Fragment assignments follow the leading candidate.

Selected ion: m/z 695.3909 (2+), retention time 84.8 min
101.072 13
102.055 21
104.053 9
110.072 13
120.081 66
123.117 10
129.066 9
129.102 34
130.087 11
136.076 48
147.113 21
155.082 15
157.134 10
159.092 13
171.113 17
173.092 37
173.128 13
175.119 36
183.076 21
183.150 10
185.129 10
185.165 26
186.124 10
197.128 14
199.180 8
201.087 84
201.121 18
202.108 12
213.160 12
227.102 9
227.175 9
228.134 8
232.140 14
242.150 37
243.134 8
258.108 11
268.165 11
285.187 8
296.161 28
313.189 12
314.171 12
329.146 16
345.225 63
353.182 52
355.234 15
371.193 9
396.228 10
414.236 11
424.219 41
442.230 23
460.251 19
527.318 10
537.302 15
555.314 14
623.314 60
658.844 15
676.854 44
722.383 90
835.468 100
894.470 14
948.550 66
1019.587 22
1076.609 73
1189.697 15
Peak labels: 175.119 = y1 +R | 232.140 = y2 +G | 345.225 = y3 +I | 460.251 = y4 +D | 623.314 = y5 +Y | 722.383 = y6 +V | 835.468 = y7 +L | 948.550 = y8 +L | 1019.587 = y9 +A | 1076.609 = y10 +G | 1189.697 = y11 +L | 201.087 = b2 +EA | 314.171 = b3 +L | 371.193 = b4 +G | 442.230 = b5 +A | 555.314 = b6 +L | 183.076 = b2-18 | 296.161 = b3-18 | 353.182 = b4-18 | 424.219 = b5-18 | 537.302 = b6-18 | 102.055 = a1 | 173.092 = a2 | 414.236 = a5 | 527.318 = a6 | 101.072 = int(GA-28) | 129.066 = int(GA) | 157.134 = int(AL-28) | 171.113 = int(LG) | 185.129 = int(AL) | 185.165 = int(LV-28) | 199.180 = int(LL-28) | 213.160 = int(LV) | 227.175 = int(LL) | 242.150 = int(ALG) | 313.189 = int(ALGA) | 355.234 = int(LGAL) | 136.076 = imm Y
Best match: EALGALLVYDIGR - 0.99
Mods: none
Formula: C63H104N16O19
Monoisotopic mass: 1388.7664 Da
Precursor mass error: +0.6 ppm
Bond coverage: 11 of 12
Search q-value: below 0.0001

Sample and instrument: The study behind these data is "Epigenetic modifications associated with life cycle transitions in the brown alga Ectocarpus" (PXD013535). This one is from Ectocarpus siliculosus. Proteolytic enzyme: trypsin. Fragmentation by HCD; spectra measured on Q Exactive HF-X.